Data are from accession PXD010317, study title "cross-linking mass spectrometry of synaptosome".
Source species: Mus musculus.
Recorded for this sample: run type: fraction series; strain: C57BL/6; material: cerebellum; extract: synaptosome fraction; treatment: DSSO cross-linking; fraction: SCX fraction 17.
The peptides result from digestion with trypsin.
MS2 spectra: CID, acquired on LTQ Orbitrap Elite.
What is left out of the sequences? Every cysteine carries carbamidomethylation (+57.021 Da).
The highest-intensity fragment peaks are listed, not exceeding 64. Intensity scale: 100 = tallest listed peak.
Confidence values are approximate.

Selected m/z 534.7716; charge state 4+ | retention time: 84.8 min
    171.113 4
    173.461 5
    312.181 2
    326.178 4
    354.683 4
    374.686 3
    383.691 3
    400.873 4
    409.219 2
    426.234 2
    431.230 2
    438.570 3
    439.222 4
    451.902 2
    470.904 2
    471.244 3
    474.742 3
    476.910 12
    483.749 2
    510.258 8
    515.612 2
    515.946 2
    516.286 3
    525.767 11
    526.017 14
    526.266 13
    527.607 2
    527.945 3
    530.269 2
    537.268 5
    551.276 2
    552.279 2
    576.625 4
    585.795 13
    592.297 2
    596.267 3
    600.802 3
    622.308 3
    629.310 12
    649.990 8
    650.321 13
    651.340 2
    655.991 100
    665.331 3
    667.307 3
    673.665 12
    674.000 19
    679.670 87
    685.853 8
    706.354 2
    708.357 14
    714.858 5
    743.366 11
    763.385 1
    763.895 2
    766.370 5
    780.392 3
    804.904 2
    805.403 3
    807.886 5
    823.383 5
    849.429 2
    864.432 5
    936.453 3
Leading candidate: VATHLEDLSPHLDPTAYEK (confidence 99%)
Mods: none | Chemical formula: C95H146N24O32 | Monoisotopic mass: 2135.0535 Da | Intensity explained: 72% | Cleavages seen: 16 of 18 | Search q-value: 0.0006 | From protein: Nesprin-1 (Syne1, Q6ZWR6) | Stretches of unproven order: Y17-K19
Peak assignments: 171.113 is b(2); 326.178 is b(6)^2; 354.683 is y(6)^2; 374.686 is b(7)-H2O^2; 383.691 is b(7)^2; 400.873 is b(11)^3; 409.219 is b(4); 431.230 is b(8)-H2O^2; 438.570 is b(12)^3; 439.222 is y(3); 471.244 is internal LEDL; 474.742 is b(9)-H2O^2; 476.910 is b(13)^3; 483.749 is b(9)^2; 510.258 is y(4); 530.269 is prec-H2O^4; 537.268 is y(9)^2; 576.625 is y(15)^3; 585.795 is y(10)^2; 600.802 is b(11)^2; 622.308 is y(16)^3; 629.310 is y(11)^2; 655.991 is y(17)^3; 679.670 is y(18)^3; 685.853 is y(12)^2; 708.357 is y(6); 714.858 is b(13)^2; 743.366 is y(13)^2; 763.385 is b(14)^2; 766.370 is b(7); 804.904 is b(15)-H2O^2; 805.403 is b(15)-H2O^2 M+1; 807.886 is y(14)^2; 823.383 is y(7); 849.429 is b(16)^2; 864.432 is y(15)^2